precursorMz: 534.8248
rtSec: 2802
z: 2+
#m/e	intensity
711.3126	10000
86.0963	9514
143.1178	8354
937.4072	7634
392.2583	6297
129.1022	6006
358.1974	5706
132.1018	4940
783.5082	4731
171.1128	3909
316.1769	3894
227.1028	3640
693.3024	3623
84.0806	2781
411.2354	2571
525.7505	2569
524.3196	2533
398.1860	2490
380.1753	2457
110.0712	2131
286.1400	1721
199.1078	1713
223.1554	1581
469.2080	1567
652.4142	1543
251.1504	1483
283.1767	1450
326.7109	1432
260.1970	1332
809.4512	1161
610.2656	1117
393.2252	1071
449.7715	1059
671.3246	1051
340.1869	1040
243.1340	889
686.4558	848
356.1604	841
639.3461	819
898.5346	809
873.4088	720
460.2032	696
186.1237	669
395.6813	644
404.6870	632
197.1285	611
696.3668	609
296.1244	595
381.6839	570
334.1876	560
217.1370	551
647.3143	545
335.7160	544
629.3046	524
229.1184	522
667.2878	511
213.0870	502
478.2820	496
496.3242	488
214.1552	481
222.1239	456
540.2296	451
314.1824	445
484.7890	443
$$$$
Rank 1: GLDPGKQIKL
Probability correct: 99%
Formula: C48H85N13O14; Mass error: +1.1 ppm; Matched intensity: 42%; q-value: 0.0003; From protein: DNA mismatch repair protein Msh2 (MSH2, P43246); Organism: Homo sapiens
Peak annotations: 84.08 imm. K-NH3, 86.10 imm. L/I, 132.10 y1, 143.12 a2, 171.11 b2, 260.20 y2, 283.18 int(PGK), 286.14 b3, 314.18 int(GKQ), 392.26 y7++, 411.24 int(PGKQ), 449.77 y8++, 524.32 int(PGKQI), 652.41 int(PGKQIK), 686.46 y6, 696.37 b7, 783.51 y7, 809.45 b8, 898.53 y8
Likely also present: HIM[Oxidation]PDTPEI (2+, m/z 534.76): 251.15 b2, 358.20 y3, 398.19 b3, 610.27 b5, 671.32 y6, 711.31 b6, 937.41 b8

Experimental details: Source species: Homo sapiens. Sample details: run type: fraction series; strain: SK-N-MC expressing HLA-A*02:01; material: cells; health: Ewing sarcoma; treatment: interferon gamma; dose: 100 IU/mL; time: 24 h; extract: HLA class I peptides (bb7.2 immunoprecipitation); fraction: 9. The experiment did not involve protease digestion of the sample. Instrument and fragmentation method: Orbitrap Fusion, HCD.